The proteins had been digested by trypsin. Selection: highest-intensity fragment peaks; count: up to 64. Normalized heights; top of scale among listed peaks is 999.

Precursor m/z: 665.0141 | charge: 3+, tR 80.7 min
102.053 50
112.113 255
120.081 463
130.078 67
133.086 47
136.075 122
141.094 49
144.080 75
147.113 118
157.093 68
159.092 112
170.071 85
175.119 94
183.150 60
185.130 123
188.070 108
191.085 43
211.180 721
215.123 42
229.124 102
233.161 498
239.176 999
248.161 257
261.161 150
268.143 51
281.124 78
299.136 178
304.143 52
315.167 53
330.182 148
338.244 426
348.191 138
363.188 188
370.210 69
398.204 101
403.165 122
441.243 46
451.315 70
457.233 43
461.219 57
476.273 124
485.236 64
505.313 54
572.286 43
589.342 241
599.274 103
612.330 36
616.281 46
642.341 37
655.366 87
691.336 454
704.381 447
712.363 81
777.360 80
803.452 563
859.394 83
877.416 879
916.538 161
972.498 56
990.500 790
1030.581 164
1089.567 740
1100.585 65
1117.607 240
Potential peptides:
1) FISMPSNVSNIVDLLDTK - 0.99
Monoisotopic mass: 1992.0238 Da | Precursor mass error: -1.7 ppm | Share of listed intensity explained: 38% | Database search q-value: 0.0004
Identified fragments:
147.113,y1
248.161,y2
363.188,y3
476.273,y4
704.381,y6
803.452,y7
916.538,y8
1030.581,y9
1117.607,y10
261.161,b2
348.191,b3
777.360,b7
1100.585,y10-NH3
330.182,b3-H2O
461.219,b4-H2O
859.394,b8-NH3
233.161,a2
281.124,int PSN-H2O
299.136,int PSN
315.167,int SNI
398.204,int PSNV
403.165,int SMPS
457.233,int DLLD
485.236,int PSNVS
120.081,imm F